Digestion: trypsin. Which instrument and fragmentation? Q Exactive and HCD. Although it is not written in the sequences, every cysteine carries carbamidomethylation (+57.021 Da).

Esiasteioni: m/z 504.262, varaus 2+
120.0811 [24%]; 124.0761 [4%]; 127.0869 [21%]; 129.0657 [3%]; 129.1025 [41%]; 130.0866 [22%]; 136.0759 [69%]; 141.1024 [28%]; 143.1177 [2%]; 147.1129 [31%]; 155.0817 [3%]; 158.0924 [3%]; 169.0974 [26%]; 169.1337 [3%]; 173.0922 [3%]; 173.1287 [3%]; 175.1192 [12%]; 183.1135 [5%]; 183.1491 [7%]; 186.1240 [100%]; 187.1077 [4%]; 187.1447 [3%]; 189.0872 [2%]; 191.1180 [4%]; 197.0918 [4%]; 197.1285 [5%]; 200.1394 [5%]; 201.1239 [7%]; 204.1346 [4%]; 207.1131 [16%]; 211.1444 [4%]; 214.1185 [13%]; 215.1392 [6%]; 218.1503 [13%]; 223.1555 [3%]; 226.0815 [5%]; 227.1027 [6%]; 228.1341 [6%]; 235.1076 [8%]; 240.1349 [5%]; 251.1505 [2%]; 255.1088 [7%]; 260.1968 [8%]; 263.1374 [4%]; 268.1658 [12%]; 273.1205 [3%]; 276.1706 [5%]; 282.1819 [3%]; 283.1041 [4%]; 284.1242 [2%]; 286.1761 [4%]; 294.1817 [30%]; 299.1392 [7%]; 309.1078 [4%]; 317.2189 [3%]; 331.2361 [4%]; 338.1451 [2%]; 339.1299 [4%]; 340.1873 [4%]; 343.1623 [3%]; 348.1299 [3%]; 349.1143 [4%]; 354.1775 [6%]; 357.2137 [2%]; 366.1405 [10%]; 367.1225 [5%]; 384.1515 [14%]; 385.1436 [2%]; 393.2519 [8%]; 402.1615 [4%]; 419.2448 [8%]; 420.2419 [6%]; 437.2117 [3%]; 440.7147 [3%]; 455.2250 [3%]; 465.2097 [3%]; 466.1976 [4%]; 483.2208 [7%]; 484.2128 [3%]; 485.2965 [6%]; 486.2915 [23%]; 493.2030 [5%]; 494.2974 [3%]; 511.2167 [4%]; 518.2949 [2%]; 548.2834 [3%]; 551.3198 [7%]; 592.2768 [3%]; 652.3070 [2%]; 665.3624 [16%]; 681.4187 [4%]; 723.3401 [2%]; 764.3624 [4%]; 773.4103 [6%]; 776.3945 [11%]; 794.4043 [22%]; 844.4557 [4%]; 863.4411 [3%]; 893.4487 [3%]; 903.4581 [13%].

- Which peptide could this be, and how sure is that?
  {"NVENGTVFK": "firm"}

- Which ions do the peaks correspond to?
  147.1129	y1
294.1817	y2
393.2519	y3
494.2974	y4
551.3198	y5
665.3624	y6
794.4043	y7
214.1185	b2
343.1623	b3
129.1025	y1-H2O
130.0866	y1-NH3
276.1706	y2-H2O
776.3945	y7-H2O
197.0918	b2-NH3
186.1240	a2
255.1088	int NGT-H2O
273.1205	int NGT
402.1615	int ENGT
120.0811	imm F